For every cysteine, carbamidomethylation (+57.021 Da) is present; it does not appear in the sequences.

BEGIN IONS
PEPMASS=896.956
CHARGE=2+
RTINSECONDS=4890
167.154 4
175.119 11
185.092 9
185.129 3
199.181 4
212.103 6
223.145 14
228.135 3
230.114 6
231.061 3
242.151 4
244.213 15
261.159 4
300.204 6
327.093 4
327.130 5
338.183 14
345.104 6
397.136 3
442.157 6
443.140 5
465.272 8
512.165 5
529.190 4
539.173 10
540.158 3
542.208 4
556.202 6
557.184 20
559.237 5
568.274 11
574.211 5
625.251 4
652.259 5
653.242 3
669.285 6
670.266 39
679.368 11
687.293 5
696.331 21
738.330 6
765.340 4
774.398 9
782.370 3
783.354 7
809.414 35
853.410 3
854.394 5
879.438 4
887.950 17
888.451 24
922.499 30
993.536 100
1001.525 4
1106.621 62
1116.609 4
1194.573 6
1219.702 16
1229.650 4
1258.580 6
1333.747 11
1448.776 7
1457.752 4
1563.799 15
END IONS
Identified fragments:
  175.119 y_1
  338.183 y_2
  568.274 y_4
  696.331 y_5
  809.414 y_6
  922.499 y_7
  993.536 y_8
  1106.621 y_9
  1219.702 y_10
  1333.747 y_11
  1448.776 y_12
  1563.799 y_13
  230.114 b_2
  574.211 b_5
  687.293 b_6
  212.103 b_2-H2O
  327.130 b_3-H2O
  442.157 b_4-H2O
  443.140 b_4-NH3
  556.202 b_5-H2O
  557.184 b_5-NH3
  669.285 b_6-H2O
  670.266 b_6-NH3
  782.370 b_7-H2O
  783.354 b_7-NH3
  853.410 b_8-H2O
  854.394 b_8-NH3
  887.950 p-H2O++
  888.451 p-NH3++
  185.129 IA internal
  228.135 NL internal
  231.061 DD internal
  242.151 LQ internal
  345.104 DDN internal
What it could be:
1) QTDDNLIALLQTEYR 0.99
PTMs: none; Elemental formula: C77H125N21O28; Share of listed intensity explained: 75%; Cleavages seen: 12 of 14; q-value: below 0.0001; Protein's organism: Entamoeba histolytica; Precursor neutral mass: 1791.897 Da; Stretches of unproven order: Q1-T2, T12-E13

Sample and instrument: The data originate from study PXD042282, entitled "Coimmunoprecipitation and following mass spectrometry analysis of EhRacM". Sample species: Entamoeba histolytica HM-1:IMSS. Recorded for this sample: strain: HM-1:IMSS; material: trophozoites; genotype: HA-EhRacM overexpression; treatment: DSP crosslinking; medium: BIS medium; extract: anti-HA co-immunoprecipitation eluate. The digestion used trypsin. Recorded on Orbitrap Fusion Lumos.